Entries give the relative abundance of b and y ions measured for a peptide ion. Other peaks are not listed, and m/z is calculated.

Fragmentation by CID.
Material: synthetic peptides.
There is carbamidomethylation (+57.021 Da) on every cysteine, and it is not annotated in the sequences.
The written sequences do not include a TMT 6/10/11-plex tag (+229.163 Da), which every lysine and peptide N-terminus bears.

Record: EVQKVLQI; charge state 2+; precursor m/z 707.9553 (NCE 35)
359.213=60 <b1>
458.281=100 <b2>
472.313=170 <y4>
479.318=120 <y6 2+>
521.837=360 <b5 2+>
528.853=30 <y7 2+>
578.379=370 <b6 2+>
586.340=160 <b3>
642.408=999 <b7 2+>
829.571=30 <y5>
943.598=30 <b4>
957.629=80 <y6>
1042.666=40 <b5>
1056.698=70 <y7>
1155.750=40 <b6>

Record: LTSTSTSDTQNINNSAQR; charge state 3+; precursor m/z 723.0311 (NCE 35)
303.178=143 <y2>
343.254=13 <b1>
345.170=52 <y6 2+>
374.215=91 <y3>
401.712=52 <y7 2+>
444.302=39 <b2>
458.733=104 <y8 2+>
461.247=298 <y4>
522.763=52 <y9 2+>
531.334=104 <b3>
573.286=78 <y10 2+>
575.290=259 <y5>
630.800=26 <y11 2+>
632.382=272 <b4>
674.316=415 <y12 2+>
689.333=999 <y6>
768.356=52 <y14 2+>
802.417=285 <y7>
818.880=26 <y15 2+>
820.461=156 <b6>
862.396=52 <y16 2+>
907.493=156 <b7>
912.920=52 <y17 2+>
916.460=259 <y8>
1022.520=117 <b8>
1044.518=78 <y9>
1123.568=104 <b9>
1145.566=13 <y10>
1251.627=65 <b10>
1365.670=26 <b11>
1478.754=39 <b12>

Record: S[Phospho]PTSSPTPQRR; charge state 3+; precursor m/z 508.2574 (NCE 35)
175.119=40 <y1>
230.143=30 <y3 2+>
278.669=60 <y4 2+>
377.720=70 <y6 2+>
397.169=240 <b1>
421.236=110 <y7 2+>
459.279=60 <y3>
464.752=80 <y8 2+>
515.275=20 <y9 2+>
556.331=70 <y4>
563.802=999 <y10 2+>
595.269=10 <b3>
657.379=10 <y5>
674.827=70 <b10 2+>
754.432=10 <y6>

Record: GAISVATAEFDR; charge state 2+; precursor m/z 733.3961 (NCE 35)
287.192=318 <b1>
358.229=954 <b2>
437.214=818 <y3>
471.313=726 <b3>
558.345=681 <b4>
566.257=136 <y4>
637.294=182 <y5>
657.413=999 <b5>
728.450=136 <b6>
809.379=500 <y7>
829.498=409 <b7>
900.535=136 <b8>
908.447=182 <y8>
995.479=545 <y9>
1029.578=726 <b9>
1108.563=182 <y10>
1176.646=45 <b10>
1179.600=182 <y11>
1291.673=363 <b11>

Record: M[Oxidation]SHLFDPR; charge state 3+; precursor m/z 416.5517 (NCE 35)
175.119=30 <y1>
272.172=400 <y2>
301.152=50 <b3 2+>
324.179=10 <y5 2+>
357.694=60 <b4 2+>
387.199=10 <y3>
431.228=10 <b5 2+>
488.742=999 <b6 2+>
534.267=40 <y4>
537.268=30 <b7 2+>
601.297=30 <b3>
647.351=20 <y5>

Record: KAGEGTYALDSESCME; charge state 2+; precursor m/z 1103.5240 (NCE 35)
439.132=22 <y3>
526.164=22 <y4>
587.428=467 <b1>
618.853=315 <b8 2+>
655.206=163 <y5>
658.465=152 <b2>
675.395=174 <b9 2+>
715.487=119 <b3>
732.909=890 <b10 2+>
742.238=109 <y6>
776.425=228 <b11 2+>
840.946=543 <b12 2+>
844.529=326 <b4>
857.265=239 <y7>
884.462=271 <b13 2+>
901.551=174 <b5>
964.477=988 <b14 2+>
970.349=119 <y8>
1002.598=141 <b6>
1029.997=999 <b15 2+>
1041.386=141 <y9>
1165.662=152 <b7>
1204.450=43 <y10>
1236.699=304 <b8>
1305.497=33 <y11>
1349.783=261 <b9>
1362.519=43 <y12>
1464.810=391 <b10>
1491.561=22 <y13>
1548.583=22 <y14>
1551.842=43 <b11>
1619.620=76 <y15>
1680.885=98 <b12>
1767.917=43 <b13>

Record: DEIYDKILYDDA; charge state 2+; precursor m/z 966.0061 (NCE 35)
345.197=60 <b1>
474.240=90 <b2>
587.324=50 <b3>
611.840=170 <b6 2+>
668.382=300 <b7 2+>
724.924=450 <b8 2+>
750.387=50 <b4>
793.911=20 <y11 2+>
806.455=100 <b9 2+>
863.969=889 <b10 2+>
865.414=749 <b5>
921.482=999 <b11 2+>
1066.598=230 <y7>
1181.625=40 <y8>
1222.672=10 <b6>
1335.756=20 <b7>
1344.688=30 <y9>
1448.840=10 <b8>
1457.773=20 <y10>
1586.815=10 <y11>

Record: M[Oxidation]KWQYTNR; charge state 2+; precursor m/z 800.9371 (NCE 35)
289.162=61 <y2>
341.169=15 <y5 2+>
377.206=76 <b1>
390.210=151 <y3>
434.209=30 <y6 2+>
524.804=61 <b4 2+>
553.273=394 <y4>
606.336=106 <b5 2+>
612.838=379 <y7 2+>
656.860=106 <b6 2+>
681.331=394 <y5>
713.881=999 <b7 2+>
734.464=166 <b2>
867.411=257 <y6>
920.543=136 <b3>
1048.601=121 <b4>
1211.665=91 <b5>
1224.669=272 <y7>
1312.712=30 <b6>
1426.755=303 <b7>

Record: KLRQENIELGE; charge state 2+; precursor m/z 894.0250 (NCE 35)
557.361=100 <b5 2+>
587.428=40 <b1>
600.815=20 <y10 2+>
614.382=170 <b6 2+>
670.924=90 <b7 2+>
700.512=20 <b2>
735.446=999 <b8 2+>
791.988=330 <b9 2+>
820.498=330 <b10 2+>
856.613=30 <b3>
1087.538=30 <y9>
1113.714=30 <b5>
1200.622=50 <y10>
1227.757=10 <b6>
1340.841=20 <b7>
1469.884=20 <b8>

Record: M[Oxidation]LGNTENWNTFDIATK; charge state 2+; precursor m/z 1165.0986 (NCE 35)
376.276=166 <y1>
477.323=333 <y2>
548.361=500 <y3>
661.445=999 <y4>
662.859=500 <y9 2+>
776.472=333 <y5>
923.540=166 <y6>
1024.588=166 <y7>
1138.631=333 <y8>
1324.710=166 <y9>
1438.753=333 <y10>
1668.843=333 <y12>

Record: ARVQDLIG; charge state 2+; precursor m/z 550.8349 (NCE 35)
342.721=10 <b4 2+>
400.735=999 <y7 2+>
456.777=60 <b6 2+>
457.308=460 <b2>
513.319=20 <b7 2+>
799.462=10 <b5>
800.462=30 <y7>
912.546=20 <b6>